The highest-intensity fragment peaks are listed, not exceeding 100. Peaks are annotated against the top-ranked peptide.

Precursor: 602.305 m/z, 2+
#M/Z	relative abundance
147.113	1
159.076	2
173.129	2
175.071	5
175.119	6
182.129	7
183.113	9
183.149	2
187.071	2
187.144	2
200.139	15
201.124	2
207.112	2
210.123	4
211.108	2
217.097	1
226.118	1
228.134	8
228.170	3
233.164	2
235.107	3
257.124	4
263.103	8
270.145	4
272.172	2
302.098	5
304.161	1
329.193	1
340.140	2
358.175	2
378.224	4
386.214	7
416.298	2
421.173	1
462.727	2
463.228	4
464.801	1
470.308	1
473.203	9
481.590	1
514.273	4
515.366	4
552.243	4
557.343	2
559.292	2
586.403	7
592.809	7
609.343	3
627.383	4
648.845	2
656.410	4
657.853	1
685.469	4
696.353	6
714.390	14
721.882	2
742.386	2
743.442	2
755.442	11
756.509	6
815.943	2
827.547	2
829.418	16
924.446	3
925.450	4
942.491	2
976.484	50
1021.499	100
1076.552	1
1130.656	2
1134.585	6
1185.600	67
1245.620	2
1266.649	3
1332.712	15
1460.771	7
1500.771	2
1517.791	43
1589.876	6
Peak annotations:
175.12  y1
272.17  y2
329.19  y3
386.21  y4
514.27  y5
714.39  y7
829.42  y8
976.48  y9
228.13  b2
210.12  b2-18
211.11  b2-17
358.18  b3-17
473.20  b4-17
200.14  a2
Proposed peptide: QVFDLSQGGPR - 90%
Mods: none; Backbone bonds with an ion: 8 of 10; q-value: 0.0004; Observed mass: 1202.595 Da; Stretches of unproven order: Q1-V2, L5-S6

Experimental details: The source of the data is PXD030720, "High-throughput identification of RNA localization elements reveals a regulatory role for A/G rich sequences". The sample is from Mus musculus. Sample conditions: material: RNA pull-down eluate from differentiated neuronal cell lysate; extract: desthiobiotinylated RNA affinity purification. Enzyme: trypsin. MS/MS acquired on Q Exactive HF. Multiply charged fragments may be listed at their singly charged m/z, since the data were charge-deconvoluted.